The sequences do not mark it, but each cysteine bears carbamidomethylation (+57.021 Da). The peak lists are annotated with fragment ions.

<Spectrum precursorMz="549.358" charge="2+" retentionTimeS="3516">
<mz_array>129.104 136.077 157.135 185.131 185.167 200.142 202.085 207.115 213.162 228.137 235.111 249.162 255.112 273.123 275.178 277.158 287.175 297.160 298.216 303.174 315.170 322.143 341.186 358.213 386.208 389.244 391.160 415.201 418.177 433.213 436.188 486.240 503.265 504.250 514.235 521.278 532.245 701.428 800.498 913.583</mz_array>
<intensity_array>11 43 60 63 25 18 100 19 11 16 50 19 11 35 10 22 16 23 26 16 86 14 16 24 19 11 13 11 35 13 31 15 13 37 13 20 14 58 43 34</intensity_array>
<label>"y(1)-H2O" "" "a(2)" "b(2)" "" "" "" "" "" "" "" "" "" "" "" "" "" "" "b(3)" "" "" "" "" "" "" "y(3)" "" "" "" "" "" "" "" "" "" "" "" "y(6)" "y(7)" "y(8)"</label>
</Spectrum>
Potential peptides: {"ALLVAQLLEK": 0.75, "other": 0.25}

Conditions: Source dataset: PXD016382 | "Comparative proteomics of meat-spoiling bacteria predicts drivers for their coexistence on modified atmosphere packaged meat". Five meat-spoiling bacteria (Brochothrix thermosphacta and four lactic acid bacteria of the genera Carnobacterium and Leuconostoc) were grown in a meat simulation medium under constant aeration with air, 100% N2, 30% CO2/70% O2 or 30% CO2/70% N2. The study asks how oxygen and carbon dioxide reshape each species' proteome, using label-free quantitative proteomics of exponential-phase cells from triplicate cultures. Recorded for this sample: material: bacterial cells; medium: meat simulation medium; time: exponential growth phase. The digest was prepared with trypsin. Which instrument and fragmentation? Q Exactive HF-X and HCD.